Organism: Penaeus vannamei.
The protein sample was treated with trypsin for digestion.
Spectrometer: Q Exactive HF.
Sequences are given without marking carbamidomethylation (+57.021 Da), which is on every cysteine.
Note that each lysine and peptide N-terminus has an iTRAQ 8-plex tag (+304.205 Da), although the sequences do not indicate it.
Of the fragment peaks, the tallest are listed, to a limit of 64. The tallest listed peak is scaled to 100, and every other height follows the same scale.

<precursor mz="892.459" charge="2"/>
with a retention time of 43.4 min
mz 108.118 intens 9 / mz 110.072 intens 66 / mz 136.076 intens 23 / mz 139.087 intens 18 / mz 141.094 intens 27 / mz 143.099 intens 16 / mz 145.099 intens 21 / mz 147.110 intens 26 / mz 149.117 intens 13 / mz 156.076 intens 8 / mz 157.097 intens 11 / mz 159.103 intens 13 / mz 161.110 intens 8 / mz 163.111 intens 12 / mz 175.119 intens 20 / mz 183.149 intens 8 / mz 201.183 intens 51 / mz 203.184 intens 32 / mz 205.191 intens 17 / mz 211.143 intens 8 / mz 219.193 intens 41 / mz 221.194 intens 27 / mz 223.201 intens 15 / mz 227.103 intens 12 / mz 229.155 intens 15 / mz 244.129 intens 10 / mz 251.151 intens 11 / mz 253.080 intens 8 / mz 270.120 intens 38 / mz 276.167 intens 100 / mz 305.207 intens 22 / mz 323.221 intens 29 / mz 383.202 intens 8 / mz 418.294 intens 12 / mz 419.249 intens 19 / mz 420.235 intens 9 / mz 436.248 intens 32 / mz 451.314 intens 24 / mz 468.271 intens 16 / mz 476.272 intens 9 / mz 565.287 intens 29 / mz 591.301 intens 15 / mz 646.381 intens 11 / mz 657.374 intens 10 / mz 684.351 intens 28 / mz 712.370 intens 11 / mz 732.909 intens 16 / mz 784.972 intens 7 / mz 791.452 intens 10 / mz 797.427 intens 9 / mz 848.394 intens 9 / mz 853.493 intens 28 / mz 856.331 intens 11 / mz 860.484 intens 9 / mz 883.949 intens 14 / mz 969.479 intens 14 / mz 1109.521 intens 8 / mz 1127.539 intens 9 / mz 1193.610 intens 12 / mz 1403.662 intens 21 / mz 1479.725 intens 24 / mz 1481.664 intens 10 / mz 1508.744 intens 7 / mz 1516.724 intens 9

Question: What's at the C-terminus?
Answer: Arginine, i.e. R.

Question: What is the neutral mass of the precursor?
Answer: The expression (m/z − 1.00728) × 2 evaluates to 1782.903 Da.

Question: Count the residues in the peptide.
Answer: Peptide length = 13 residues.

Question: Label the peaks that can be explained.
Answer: 175.119 -> y1, 276.167 -> y2, 419.249 -> b1, 476.272 -> b2, 591.301 -> b3, 848.394 -> b5, 883.949 -> parent-17^2+, 1193.610 -> y10, 1508.744 -> b11

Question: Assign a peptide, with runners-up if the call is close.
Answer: {"NGDEQLFTLADTR": "high"}